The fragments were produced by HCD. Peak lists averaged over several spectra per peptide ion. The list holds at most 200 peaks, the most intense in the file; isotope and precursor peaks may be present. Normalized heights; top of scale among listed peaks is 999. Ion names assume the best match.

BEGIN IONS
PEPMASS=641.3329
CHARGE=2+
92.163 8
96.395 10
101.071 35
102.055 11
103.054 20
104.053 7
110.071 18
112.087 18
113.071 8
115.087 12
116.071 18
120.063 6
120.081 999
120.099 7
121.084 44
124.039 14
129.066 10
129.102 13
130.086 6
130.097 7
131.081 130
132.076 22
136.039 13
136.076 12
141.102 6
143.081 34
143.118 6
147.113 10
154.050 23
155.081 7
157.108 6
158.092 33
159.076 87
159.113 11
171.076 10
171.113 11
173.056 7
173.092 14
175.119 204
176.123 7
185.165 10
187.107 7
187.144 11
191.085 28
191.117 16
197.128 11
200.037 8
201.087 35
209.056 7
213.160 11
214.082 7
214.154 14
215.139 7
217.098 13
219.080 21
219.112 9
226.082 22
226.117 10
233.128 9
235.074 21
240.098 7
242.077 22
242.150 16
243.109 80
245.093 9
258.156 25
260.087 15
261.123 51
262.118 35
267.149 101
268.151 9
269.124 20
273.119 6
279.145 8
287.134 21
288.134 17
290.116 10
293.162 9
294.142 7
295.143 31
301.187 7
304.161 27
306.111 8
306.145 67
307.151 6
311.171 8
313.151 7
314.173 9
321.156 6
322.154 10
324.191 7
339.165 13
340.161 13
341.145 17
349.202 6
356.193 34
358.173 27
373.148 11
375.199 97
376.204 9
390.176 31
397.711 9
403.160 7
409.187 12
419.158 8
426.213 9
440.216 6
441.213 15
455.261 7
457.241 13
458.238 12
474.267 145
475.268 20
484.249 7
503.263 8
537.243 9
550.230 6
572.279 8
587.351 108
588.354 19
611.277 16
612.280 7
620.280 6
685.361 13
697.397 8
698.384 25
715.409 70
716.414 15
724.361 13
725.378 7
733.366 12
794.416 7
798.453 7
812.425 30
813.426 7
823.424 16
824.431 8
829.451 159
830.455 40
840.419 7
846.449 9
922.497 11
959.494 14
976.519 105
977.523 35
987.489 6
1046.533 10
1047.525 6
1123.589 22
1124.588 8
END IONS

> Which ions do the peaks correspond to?
101.071 Q immonium, 102.055 E immonium, 112.087 R-NH3 immonium, 120.081 F immonium, 121.084 F immonium M+1, 131.081 a_2+, 143.118 int VA-CO, 157.108 y_1-H2O+, 158.092 y_1-NH3+, 159.076 b_2+, 171.113 int VA, 173.092 int AE-CO, 175.119 y_1+, 176.123 y_1+ M+1, 185.165 int IV-CO, 191.117 int AF-CO, 201.087 int AE, 213.160 int IV, 214.154 int QI-CO, 219.112 int AF, 242.150 int QI, 243.109 int NQ, 262.118 int FN, 267.149 int FF-CO, 268.151 int FF-CO M+1, 287.134 y_2-NH3+, 288.134 b_3-H2O+, 295.143 int FF, 304.161 y_2+, 306.145 b_3+, 307.151 b_3+ M+1, 349.202 y_6-H2O++, 356.193 int NQI, 358.173 y_3-NH3+, 375.199 y_3+, 376.204 y_3+ M+1, 390.176 int FNQ, 409.187 int FFN, 455.261 int NQIV, 457.241 y_4-NH3+, 474.267 y_4+, 475.268 y_4+ M+1, 503.263 int FNQI, 537.243 int FFNQ, 550.230 b_5-NH3+, 587.351 y_5+, 588.354 y_5+ M+1, 697.397 y_6-H2O+, 698.384 y_6-NH3+, 715.409 y_6+, 716.414 y_6+ M+1, 812.425 y_7-NH3+, 813.426 y_7-NH3+ M+1, 829.451 y_7+, 830.455 y_7+ M+1, 959.494 y_8-NH3+, 976.519 y_8+, 977.523 y_8+ M+1, 1123.589 y_9+, 1124.588 y_9+ M+1

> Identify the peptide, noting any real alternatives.
SAFFNQIVAER
Estimated probability: 0.99

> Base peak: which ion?
The signal at m/z 120.081 is annotated F immonium: the immonium ion of phenylalanine.